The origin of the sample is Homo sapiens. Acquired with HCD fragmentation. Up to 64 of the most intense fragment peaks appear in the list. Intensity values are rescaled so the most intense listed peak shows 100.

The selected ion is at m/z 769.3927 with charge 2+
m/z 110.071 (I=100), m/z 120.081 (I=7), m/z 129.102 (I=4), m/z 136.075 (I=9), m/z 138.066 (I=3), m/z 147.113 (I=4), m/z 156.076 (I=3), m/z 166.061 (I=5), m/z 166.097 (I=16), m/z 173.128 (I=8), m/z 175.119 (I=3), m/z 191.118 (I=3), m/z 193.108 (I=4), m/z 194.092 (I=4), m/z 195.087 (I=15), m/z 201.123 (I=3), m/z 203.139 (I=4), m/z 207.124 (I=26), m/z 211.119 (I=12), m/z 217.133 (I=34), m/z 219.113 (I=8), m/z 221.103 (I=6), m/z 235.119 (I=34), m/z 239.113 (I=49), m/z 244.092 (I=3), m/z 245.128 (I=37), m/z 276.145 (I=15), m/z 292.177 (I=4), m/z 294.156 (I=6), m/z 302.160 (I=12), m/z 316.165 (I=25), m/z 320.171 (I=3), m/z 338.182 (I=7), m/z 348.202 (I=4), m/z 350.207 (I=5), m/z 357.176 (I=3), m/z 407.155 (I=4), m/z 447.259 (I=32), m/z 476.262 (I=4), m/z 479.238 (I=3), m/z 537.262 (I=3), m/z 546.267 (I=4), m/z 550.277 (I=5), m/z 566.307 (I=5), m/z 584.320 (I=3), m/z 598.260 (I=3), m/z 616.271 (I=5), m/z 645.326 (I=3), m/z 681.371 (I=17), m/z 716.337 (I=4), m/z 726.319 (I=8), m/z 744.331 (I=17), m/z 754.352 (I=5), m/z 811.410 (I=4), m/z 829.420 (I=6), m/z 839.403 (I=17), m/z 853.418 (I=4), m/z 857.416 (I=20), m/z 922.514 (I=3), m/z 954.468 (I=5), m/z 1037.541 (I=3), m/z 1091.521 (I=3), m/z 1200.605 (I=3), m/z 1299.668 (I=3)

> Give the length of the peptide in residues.
Its length is 14 residues.

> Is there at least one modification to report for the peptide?
No.

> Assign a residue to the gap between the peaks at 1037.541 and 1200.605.
The distance between the peaks is 163.064, which fits the residue mass of tyrosine (Y), 163.063.

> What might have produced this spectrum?
1) HTVYDGALPHPFAI, almost certain, 99%

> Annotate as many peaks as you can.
{"H immonium": 110.071, "F immonium": 120.081, "Y immonium": 136.075, "internal TV-CO": 173.128, "internal FA-CO": 191.118, "internal TV": 201.123, "y(2)": 203.139, "internal PH-CO": 207.124, "a(2)": 211.119, "internal PF-CO": 217.133, "internal FA": 219.113, "b(2)-H2O": 221.103, "internal PH": 235.119, "b(2)": 239.113, "internal DGA": 244.092, "internal PF": 245.128, "internal PFA": 316.165, "b(3)-H2O": 320.171, "b(3)": 338.182, "internal LPH": 348.202, "y(3)": 350.207, "internal DGAL": 357.176, "internal YDGA": 407.155, "y(4)": 447.259, "internal PHPF": 479.238, "b(10)-H2O++": 537.262, "b(10)++": 546.267, "internal PHPFA": 550.277, "y(5)": 584.320, "b(5)-H2O": 598.260, "b(5)": 616.271, "y(6)": 681.371, "a(7)": 716.337, "b(7)-H2O": 726.319, "b(7)": 744.331, "a(8)": 829.420, "b(8)-H2O": 839.403, "b(8)": 857.416, "y(9)": 922.514, "b(9)": 954.468, "y(10)": 1037.541, "b(10)": 1091.521, "y(11)": 1200.605, "y(12)": 1299.668}

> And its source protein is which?
Low-density lipoprotein receptor-related protein 2 (LRP2, P98164), residues 3400 to 3413.

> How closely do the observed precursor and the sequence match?
Theoretical m/z = 769.3935, thus error = -1.1 ppm.

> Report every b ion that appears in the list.
b2, b3, b5, b7, b8, b9 and b10.